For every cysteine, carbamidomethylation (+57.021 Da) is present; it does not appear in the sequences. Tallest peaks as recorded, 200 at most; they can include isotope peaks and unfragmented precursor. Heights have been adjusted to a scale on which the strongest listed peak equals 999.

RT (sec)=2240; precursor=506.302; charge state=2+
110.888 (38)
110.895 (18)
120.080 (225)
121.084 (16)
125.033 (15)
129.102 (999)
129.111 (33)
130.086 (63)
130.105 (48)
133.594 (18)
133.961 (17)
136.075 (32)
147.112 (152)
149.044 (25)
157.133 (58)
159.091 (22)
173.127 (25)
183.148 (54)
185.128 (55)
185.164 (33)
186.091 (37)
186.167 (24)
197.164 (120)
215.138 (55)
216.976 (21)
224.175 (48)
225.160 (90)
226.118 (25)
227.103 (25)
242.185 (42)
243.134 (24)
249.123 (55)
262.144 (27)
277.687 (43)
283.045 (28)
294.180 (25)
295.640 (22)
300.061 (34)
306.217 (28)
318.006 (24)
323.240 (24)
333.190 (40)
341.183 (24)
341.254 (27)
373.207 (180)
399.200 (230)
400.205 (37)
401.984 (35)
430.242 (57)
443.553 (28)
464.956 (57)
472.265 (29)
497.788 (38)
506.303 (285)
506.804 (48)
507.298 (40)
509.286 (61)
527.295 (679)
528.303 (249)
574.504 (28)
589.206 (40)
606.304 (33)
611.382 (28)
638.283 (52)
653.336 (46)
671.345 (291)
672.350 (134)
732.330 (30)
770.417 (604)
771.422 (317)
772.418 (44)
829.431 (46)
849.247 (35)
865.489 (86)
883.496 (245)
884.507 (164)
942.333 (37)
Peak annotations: y1-H2O (129.10) | y4 (527.30) | y7 (770.42) | y7+i (771.42) | y6 (671.35) | parent^2 (506.30) | y4+i (528.30) | y8 (883.50) | y8+i (884.51) | y1 (147.11) | y6+i (672.35) | b2-NH3 (225.16) | b8 (865.49) | y1-NH3 (130.09) | y4-H2O (509.29) | y3 (430.24) | b2-H2O (224.18) | y1-H2O+i (130.11) | parent^2+i (506.80) | y6-H2O (653.34) | y7+2i (772.42) | b2 (242.19) | y2 (333.19) | parent-NH3^2 (497.79) | b3 (341.25) | b3-H2O (323.24) | int(VGSP) (341.18) | imm. W (159.09)
Matches:
#1 KLVGSPPWK 0.99
Calculated mass: 1010.5913 Da
Explained intensity: 69%
Backbone bonds with an ion: 7 of 8
Protein's organism: Homo sapiens
Neutral mass: 1010.589 Da
Order taken from the database: G4-S5

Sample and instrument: The origin of the sample is Homo sapiens. Peptide fragmentation: HCD.